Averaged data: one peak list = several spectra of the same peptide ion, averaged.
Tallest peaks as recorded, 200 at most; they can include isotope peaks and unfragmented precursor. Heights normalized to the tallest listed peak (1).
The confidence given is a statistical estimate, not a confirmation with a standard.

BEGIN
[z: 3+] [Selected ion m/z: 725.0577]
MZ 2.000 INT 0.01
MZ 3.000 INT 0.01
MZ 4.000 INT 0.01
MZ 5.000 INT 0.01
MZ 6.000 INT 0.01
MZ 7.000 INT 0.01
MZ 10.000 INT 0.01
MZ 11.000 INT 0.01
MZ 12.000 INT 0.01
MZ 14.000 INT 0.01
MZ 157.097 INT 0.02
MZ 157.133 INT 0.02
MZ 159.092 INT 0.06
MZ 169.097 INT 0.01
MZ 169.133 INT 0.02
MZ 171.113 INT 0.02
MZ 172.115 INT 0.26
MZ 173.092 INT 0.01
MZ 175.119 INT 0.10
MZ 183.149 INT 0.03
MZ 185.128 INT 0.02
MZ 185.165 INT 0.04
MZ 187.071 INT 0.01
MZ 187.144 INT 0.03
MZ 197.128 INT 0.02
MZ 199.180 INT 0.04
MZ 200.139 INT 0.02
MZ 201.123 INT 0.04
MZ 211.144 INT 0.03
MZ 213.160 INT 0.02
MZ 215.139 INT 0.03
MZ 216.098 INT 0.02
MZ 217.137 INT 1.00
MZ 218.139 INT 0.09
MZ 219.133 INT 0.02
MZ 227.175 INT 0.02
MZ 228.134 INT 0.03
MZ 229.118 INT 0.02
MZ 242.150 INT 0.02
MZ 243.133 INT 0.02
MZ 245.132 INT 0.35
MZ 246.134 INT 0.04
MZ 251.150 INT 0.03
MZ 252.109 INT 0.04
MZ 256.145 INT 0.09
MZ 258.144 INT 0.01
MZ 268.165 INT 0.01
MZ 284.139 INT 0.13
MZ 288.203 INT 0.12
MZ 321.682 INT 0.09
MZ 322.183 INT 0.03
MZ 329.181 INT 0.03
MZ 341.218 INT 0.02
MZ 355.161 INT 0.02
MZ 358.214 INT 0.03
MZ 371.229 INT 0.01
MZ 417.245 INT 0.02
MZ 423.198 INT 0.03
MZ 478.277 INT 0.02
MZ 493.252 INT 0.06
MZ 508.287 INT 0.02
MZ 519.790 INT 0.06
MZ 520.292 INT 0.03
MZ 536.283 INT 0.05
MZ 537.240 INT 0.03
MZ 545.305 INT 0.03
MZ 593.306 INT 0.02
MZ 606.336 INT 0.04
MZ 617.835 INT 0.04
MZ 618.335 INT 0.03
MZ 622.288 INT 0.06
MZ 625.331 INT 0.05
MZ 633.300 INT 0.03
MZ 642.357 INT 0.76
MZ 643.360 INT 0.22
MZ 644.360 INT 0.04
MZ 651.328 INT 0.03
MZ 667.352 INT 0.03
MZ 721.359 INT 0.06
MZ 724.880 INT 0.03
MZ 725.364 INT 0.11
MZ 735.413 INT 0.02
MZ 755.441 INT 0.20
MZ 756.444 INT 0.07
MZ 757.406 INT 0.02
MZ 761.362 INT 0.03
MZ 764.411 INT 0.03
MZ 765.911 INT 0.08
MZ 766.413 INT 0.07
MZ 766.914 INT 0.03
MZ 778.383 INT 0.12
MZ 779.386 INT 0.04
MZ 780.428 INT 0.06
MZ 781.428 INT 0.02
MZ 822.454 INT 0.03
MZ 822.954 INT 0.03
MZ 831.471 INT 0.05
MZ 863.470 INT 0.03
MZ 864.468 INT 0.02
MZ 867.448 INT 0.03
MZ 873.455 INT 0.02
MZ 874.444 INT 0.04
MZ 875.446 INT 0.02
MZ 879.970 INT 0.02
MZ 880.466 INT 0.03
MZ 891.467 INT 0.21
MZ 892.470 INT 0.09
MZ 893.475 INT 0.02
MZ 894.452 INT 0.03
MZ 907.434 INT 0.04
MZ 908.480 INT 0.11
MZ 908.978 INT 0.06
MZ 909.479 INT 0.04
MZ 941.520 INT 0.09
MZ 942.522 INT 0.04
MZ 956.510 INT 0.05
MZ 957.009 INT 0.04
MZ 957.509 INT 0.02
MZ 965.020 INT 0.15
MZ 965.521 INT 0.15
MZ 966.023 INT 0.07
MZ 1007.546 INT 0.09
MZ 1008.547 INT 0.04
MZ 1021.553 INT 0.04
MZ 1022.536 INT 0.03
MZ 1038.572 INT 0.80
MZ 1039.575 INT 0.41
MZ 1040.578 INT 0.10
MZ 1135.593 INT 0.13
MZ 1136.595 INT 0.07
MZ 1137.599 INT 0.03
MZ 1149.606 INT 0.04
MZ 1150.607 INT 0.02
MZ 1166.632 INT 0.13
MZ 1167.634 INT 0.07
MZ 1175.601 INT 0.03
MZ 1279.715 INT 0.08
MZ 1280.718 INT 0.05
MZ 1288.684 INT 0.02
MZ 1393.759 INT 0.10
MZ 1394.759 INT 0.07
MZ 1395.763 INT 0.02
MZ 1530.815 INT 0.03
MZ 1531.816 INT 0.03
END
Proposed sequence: MIIGN(deam)IHNLQPWLPQELR
Certainty: confident, 99%
Not ruled out: none found
Calculated monoisotopic mass: 2172.1514 Da; Matched intensity: 76%; Bonds covered: 17 of 17; Source protein: Toxin-antitoxin biofilm protein TabA (tabA, P0AF96); Location: 1-18; Order not fixed by the main ion series: none
Interpreted peaks: immonium W at 159.09, internal IG at 171.11, y1 at 175.12, internal LP-CO at 183.15, internal II-CO at 199.18, internal NL-CO at 200.14, internal N(deam)I-CO at 201.12, internal LP at 211.14, internal EL-CO at 215.14, a2 at 217.14, a2 isotope at 218.14, internal II at 227.18, internal NL at 228.13, internal N(deam)I at 229.12, internal LQ at 242.15, internal EL at 243.13, b2 at 245.13, b2 isotope at 246.13, internal IH at 251.15, internal HN at 252.11, internal PW-CO at 256.15, internal PW at 284.14, y2 at 288.20, y5²⁺ at 321.68, y5²⁺ isotope at 322.18, internal PQE at 355.16, b3 at 358.21, y3 at 417.25, internal GN(deam)IH at 423.20, internal IHNL at 478.28, internal HNLQ at 493.25, y8²⁺ at 519.79, y8²⁺ isotope at 520.29, y4 at 545.31, y5 at 642.36, y5 isotope at 643.36, y5 2nd isotope at 644.36, y6 at 755.44, y6 isotope at 756.44, b13-H2O²⁺ at 757.41, y12²⁺ at 765.91, y12²⁺ isotope at 766.41, y12²⁺ 2nd isotope at 766.91, y13²⁺ at 822.45, y13²⁺ isotope at 822.95, y14²⁺ at 879.97, y14²⁺ isotope at 880.47, b8 at 894.45, y15²⁺ at 908.48, y15²⁺ isotope at 908.98, y15²⁺ 2nd isotope at 909.48, y7 at 941.52, y7 isotope at 942.52, y16-NH3²⁺ at 956.51, y16-NH3²⁺ isotope at 957.01, y16-NH3²⁺ 2nd isotope at 957.51, y16²⁺ at 965.02, y16²⁺ isotope at 965.52, y16²⁺ 2nd isotope at 966.02, y17²⁺ at 1021.55, y8 at 1038.57, y8 isotope at 1039.58, y8 2nd isotope at 1040.58, b10 at 1135.59, b10 isotope at 1136.60, b10 2nd isotope at 1137.60, y9-NH3 at 1149.61, y9-NH3 isotope at 1150.61, y9 at 1166.63, y9 isotope at 1167.63, y10 at 1279.72, y10 isotope at 1280.72, y11 at 1393.76, y11 isotope at 1394.76, y11 2nd isotope at 1395.76, y12 at 1530.82, y12 isotope at 1531.82

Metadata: Species of origin: Escherichia coli. Peptides were fragmented with HCD.